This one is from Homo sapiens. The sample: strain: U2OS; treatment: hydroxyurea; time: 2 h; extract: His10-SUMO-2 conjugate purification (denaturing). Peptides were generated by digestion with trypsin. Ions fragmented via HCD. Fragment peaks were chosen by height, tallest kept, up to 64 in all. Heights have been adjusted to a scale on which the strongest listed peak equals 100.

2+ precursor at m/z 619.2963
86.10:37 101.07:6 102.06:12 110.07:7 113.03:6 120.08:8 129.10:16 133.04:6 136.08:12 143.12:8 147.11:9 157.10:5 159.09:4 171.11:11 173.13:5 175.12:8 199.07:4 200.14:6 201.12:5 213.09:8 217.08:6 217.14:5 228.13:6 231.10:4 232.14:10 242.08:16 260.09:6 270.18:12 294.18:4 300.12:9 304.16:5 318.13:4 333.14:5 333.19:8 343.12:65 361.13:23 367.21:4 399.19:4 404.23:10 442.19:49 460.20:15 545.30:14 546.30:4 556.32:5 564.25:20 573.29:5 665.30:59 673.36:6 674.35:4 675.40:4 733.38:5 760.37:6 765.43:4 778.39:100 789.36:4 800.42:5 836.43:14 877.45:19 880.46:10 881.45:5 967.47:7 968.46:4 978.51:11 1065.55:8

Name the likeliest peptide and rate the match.
[Carbamyl]-SETVLTC[Carbamidomethyl]ATGR
P(correct): 0.99
Next best: -

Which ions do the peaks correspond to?
86.10 = immonium L/I | 102.06 = immonium E | 133.04 = immonium C(cam) | 173.13 = internal TV-CO | 175.12 = y1+ | 201.12 = internal TV | 213.09 = internal ET-H2O | 231.10 = internal ET | 232.14 = y2+ | 242.08 = b2-H2O+ | 260.09 = b2+ | 333.14 = a3+ | 333.19 = y3+ | 343.12 = b3-H2O+ | 361.13 = b3+ | 404.23 = y4+ | 442.19 = b4-H2O+ | 460.20 = b4+ | 564.25 = y5+ | 573.29 = b5+ | 665.30 = y6+ | 760.37 = y7-H2O+ | 778.39 = y7+ | 877.45 = y8+ | 978.51 = y9+